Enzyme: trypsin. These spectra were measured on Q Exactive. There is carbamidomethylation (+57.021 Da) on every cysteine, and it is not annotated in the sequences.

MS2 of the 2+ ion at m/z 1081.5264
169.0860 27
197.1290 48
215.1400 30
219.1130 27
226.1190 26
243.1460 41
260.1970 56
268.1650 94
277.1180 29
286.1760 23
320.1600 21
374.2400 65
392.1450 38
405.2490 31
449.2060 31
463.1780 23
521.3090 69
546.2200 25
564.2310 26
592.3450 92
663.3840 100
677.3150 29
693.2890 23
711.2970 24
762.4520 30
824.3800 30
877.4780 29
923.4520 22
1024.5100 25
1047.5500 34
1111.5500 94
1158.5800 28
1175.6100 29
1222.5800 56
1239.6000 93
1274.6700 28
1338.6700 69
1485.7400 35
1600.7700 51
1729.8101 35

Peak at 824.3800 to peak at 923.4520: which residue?
The gap equals 99.0720 and corresponds to valine (V), which has a residue mass of 99.0684.

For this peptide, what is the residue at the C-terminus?
Leucine or isoleucine, written L/I.

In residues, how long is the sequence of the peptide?
Its length is 19 residues.

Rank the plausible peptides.
1. ITAFEDFVQSM(ox)DVAAFNKI [0.99]

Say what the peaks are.
260.1970 y2 | 374.2400 y3 | 521.3090 y4 | 592.3450 y5 | 663.3840 y6 | 762.4520 y7 | 877.4780 y8 | 1024.5100 y9 | 1111.5500 y10 | 1239.6000 y11 | 1338.6700 y12 | 1485.7400 y13 | 1600.7700 y14 | 1729.8101 y15 | 215.1400 b2 | 286.1760 b3 | 677.3150 b6 | 824.3800 b7 | 923.4520 b8 | 1047.5500 y10-CH4SO | 1175.6100 y11-CH4SO | 1222.5800 y11-NH3 | 1274.6700 y12-CH4SO | 197.1290 b2-H2O | 268.1650 b3-H2O | 219.1130 int AF | 243.1460 int NK | 277.1180 int FE | 320.1600 int TAF | 392.1450 int FED | 449.2060 int TAFE

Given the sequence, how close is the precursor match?
We calculate m/z 1081.5274, so the error is -0.9 ppm.

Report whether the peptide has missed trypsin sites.
Missed cleavages: 1; C-terminal to K18.

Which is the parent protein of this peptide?
Elongation factor 1-beta (eef1b, P30151), residues 209 to 227 (shared; other genes: 2).

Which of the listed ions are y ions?
y2, y3, y4, y5, y6, y7, y8, y9, y10, y11, y12, y13, y14 and y15.